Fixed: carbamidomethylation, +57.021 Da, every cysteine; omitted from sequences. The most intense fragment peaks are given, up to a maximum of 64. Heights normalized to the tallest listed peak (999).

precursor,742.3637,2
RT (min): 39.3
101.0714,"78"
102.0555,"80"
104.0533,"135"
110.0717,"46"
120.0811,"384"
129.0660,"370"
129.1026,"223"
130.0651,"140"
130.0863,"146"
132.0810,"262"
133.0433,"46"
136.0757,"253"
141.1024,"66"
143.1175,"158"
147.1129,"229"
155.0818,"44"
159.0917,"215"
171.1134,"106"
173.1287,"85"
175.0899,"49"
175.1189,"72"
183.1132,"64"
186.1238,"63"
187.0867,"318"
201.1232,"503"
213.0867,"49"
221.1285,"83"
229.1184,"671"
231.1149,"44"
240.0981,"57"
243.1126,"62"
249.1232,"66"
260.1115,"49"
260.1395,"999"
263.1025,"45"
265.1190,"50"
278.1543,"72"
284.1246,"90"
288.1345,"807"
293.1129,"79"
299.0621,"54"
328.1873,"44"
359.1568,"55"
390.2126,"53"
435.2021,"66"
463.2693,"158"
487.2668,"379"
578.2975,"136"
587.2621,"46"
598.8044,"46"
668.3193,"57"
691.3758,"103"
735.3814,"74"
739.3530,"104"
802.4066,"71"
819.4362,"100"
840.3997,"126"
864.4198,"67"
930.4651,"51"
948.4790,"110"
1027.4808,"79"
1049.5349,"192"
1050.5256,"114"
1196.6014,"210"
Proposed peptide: VEVEYETFPGWK (90%)
Modifications: none
Molecular formula: C71H98N14O21
Monoisotopic mass: 1482.7031 Da
Precursor error: +6.6 ppm
Matched intensity: 35%
Cleavages seen: 8 of 11
Neutral mass: 1482.713 Da
Explained peaks: Imm-E 102.06, Imm-F 120.08, y(1)-H2O 129.10, y(1)-NH3 130.09, Imm-Y 136.08, y(1) 147.11, Imm-W 159.09, a(2) 201.12, b(2) 229.12, b(3) 328.19, y(3) 390.21, y(4) 487.27, y(6) 735.38, y(7) 864.42, y(8) 1027.48

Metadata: The sample analysed here came from Salmo salar. Proteins were subjected to digestion with trypsin. Note that the data were acquired on Q Exactive with HCD fragmentation.